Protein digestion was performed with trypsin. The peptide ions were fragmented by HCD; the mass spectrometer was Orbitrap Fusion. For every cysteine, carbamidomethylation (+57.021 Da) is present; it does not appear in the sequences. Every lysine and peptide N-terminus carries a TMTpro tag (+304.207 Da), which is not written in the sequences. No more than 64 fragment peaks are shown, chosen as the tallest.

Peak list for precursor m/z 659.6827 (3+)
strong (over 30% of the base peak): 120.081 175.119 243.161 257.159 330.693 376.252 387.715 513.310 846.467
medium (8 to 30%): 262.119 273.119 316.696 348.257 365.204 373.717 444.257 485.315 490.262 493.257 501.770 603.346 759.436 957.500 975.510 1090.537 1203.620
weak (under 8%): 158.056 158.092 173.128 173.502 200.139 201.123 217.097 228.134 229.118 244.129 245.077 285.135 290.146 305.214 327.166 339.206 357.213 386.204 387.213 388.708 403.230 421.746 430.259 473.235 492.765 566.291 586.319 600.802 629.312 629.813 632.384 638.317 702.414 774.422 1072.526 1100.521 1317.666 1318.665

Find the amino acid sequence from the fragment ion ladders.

The precursor ion (m/z 659.6827, charge 3+) has a neutral mass of 1976.026 Da.

Beginning at water plus a proton (19.018), read the y ions from the C-terminus:
y1 175.119: +156.101 = R
y2 290.146: +115.027 = D
y3 403.230: +113.084 = L/I
y4 490.262: +87.032 = S
y5 603.346: +113.084 = L/I
y6 702.414: +99.068 = V
y7 759.436: +57.022 = G
y8 846.467: +87.031 = S
y9 975.510: +129.043 = E
y10 1090.537: +115.027 = D
y11 1203.620: +113.083 = L/I
y12 1317.666: +114.046 = N
Final y -> MH+: 659.37 = an open gap

b series, N-terminal end first, starting from the mass of a proton (1.007):
b1 376.252: +375.245 = A with the terminal +304.21
b2 513.310: +137.058 = H
b4 774.422: +261.112 = possibly F + N

The complement of y 1317.666 lies 147.06 from b 513.310: F

The peptide AHFNLDESGVLSLDR is the match, with a theoretical mass of 1976.029 Da. Note that the steps do not separate L from I.

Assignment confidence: 0.99
Ions assigned: 175.119 y1, 290.146 y2, 403.230 y3, 490.262 y4, 603.346 y5, 702.414 y6, 759.436 y7, 846.467 y8, 975.510 y9, 1090.537 y10, 1203.620 y11, 1317.666 y12, 376.252 b1, 513.310 b2, 257.159 b2++, 330.693 b3++, 774.422 b4, 387.715 b4++, 444.257 b5++, 501.770 b6++, 566.291 b7++, 638.317 b9++, 158.092 y1-NH3, 273.119 y2-NH3, 386.204 y3-NH3, 473.235 y4-NH3, 586.319 y5-NH3, 957.500 y9-H2O, 1072.526 y10-H2O, 492.765 b6-H2O++, 493.257 b6-NH3++, 600.802 b8-H2O++, 629.312 b9-H2O++, 348.257 a1, 485.315 a2, 632.384 a3, 173.128 LS-CO internal, 200.139 NL-CO internal, 201.123 LS internal, 228.134 NL internal, 229.118 LD internal, 244.129 SGV internal, 245.077 DE internal, 262.119 FN internal, 285.135 HF internal, 357.213 SGVL internal, 120.081 F immonium, 305.214 whole tag, 629.813 b9-H2O++ iso1, 1318.665 y12 iso1